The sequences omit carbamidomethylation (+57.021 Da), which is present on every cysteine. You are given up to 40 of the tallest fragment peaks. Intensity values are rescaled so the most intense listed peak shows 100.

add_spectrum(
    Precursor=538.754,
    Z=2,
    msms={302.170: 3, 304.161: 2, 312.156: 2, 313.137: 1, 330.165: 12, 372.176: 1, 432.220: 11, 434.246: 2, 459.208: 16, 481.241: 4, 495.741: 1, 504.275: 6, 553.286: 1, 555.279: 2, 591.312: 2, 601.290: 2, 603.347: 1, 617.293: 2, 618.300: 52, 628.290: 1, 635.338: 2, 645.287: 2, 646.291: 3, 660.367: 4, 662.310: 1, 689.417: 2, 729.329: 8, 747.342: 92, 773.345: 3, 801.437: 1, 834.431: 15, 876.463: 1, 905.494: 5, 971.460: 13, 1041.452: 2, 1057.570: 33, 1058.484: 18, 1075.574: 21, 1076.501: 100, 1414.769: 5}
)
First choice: DK[hydroxyisobutyryl]EWQER
Posterior probability: 90%
PTMs: hydroxyisobutyrylation on K2
Formula: C46H69N13O17
Calculated monoisotopic mass: 1075.4934 Da
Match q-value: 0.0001
Protein: Protein NipSnap homolog 3B (Nipsnap3b, Q9CQE1)
Location: 106-112
Organism: Mus musculus
Observed mass: 1075.493 Da
Ion assignments: a2 = 302.170, y2 = 304.161, b2-H2O = 312.156, b2-NH3 = 313.137, b2 = 330.165, y3 = 432.220, b3 = 459.208, y6^2+ = 481.241, a4 = 617.293, y4 = 618.300, b4 = 645.287, y5-H2O = 729.329, y5 = 747.342, b5 = 773.345, parent = 1076.501

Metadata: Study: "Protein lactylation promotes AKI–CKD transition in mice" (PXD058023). The sample under study is from Mus musculus. Recorded for this sample: material: kidney. Digested with trypsin. The measurements were made on timsTOF Pro. The software merged each recognised isotope cluster into one peak at charge 1.